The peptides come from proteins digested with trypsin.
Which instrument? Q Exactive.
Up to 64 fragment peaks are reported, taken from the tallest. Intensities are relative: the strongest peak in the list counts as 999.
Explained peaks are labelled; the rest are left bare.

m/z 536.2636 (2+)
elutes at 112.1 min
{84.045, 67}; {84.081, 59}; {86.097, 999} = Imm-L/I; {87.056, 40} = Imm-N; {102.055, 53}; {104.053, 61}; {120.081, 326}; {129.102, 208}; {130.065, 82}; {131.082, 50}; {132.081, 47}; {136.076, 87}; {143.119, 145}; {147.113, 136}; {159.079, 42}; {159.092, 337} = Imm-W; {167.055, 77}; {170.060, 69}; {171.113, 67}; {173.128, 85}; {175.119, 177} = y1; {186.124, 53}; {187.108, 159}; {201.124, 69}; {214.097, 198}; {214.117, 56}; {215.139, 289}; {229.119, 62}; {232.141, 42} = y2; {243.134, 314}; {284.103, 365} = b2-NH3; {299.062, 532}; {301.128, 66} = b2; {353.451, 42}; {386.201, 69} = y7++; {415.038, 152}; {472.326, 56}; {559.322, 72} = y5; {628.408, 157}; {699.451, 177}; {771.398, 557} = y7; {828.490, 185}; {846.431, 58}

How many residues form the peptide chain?
Length: 9 residues.

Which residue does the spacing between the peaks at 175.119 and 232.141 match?
They sit 57.022 apart, and that matches glycine (G) (residue mass 57.021).

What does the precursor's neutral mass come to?
1070.513 Da, calculated as (m/z − 1.00728) × 2.

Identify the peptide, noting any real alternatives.
#1 WNPDDIVGR 95%

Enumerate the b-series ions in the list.
b2.

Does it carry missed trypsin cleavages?
No missed sites.